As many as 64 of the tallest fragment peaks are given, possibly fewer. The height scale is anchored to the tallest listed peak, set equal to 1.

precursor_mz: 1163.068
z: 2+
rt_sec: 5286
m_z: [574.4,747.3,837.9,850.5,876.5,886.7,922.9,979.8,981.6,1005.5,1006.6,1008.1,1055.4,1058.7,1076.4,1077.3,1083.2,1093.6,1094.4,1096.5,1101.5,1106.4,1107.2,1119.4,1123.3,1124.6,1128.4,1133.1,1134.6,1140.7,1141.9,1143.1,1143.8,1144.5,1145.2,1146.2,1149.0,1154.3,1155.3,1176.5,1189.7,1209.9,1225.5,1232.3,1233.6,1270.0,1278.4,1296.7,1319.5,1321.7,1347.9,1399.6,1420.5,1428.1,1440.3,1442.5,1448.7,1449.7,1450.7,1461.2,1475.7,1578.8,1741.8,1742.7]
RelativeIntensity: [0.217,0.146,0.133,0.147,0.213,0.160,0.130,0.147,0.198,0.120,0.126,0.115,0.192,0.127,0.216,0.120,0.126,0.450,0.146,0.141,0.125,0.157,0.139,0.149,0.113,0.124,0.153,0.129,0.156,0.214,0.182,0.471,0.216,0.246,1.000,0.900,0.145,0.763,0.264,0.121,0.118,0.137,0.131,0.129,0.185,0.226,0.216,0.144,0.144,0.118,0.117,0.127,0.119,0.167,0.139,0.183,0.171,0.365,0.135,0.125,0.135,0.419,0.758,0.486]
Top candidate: HSIFVYEENINEFESNLLK
Assignment confidence: 0.99
Elemental formula: C106H157N25O34
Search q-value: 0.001
Protein match: Transcriptional/translational repressor BpuR (bpuR, O51076)
Protein positions: 50-68
Organism: Borreliella burgdorferi
Precursor neutral mass: 2324.121 Da
Residues whose order the peaks leave open: H1-V5, N11-E12, F13-E14, S15-K19
Annotation: [(574.4, "y5"), (747.3, "b6"), (850.5, "y7"), (876.5, "b7"), (1005.5, "b8"), (1093.6, "y9"), (1094.4, "y9 iso1"), (1101.5, "b9-H2O"), (1119.4, "b9"), (1154.3, "precursor-H2O++"), (1449.7, "y12"), (1450.7, "y12 iso1"), (1475.7, "b12"), (1578.8, "y13"), (1741.8, "y14"), (1742.7, "y14 iso1")]

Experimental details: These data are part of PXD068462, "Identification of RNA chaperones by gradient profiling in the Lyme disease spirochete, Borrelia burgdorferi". Taxonomy: Borreliella burgdorferi. Experimental condition: run type: fraction series; strain: B31-5A4; material: cell lysate; medium: BSK-II medium; extract: glycerol gradient 10-40% fraction; fraction: fraction 1. The proteins underwent trypsin digestion. Measured on LTQ Orbitrap Velos (CID). Low-resolution MS/MS; allow 0.5 m/z on fragment masses.